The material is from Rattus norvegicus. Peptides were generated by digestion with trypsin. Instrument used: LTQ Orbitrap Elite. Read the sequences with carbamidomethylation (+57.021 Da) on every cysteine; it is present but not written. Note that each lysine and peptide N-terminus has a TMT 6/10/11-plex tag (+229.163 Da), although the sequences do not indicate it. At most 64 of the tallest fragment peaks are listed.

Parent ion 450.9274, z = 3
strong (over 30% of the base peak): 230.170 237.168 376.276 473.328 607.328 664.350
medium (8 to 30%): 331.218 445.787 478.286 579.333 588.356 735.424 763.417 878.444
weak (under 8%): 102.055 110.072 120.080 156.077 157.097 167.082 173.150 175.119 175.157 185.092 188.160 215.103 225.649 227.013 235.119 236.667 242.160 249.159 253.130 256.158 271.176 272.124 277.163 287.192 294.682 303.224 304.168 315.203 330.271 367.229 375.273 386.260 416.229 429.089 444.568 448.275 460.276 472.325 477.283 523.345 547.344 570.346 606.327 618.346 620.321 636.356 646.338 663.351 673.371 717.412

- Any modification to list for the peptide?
  No, none.

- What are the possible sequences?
  TFEGVDPK
Probability: 99%

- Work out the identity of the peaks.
  376.276 y(1)
473.328 y(2)
237.168 y(2)++
588.356 y(3)
294.682 y(3)++
331.218 b(1)
478.286 b(2)
607.328 b(3)
664.350 b(4)
763.417 b(5)
878.444 b(6)
570.346 y(3)-H2O
460.276 b(2)-H2O
646.338 b(4)-H2O
303.224 a(1)
579.333 a(3)
636.356 a(4)
735.424 a(5)
157.097 internal GV
215.103 internal VD
272.124 internal GVD
102.055 Imm-E
120.080 Imm-F
230.170 whole tag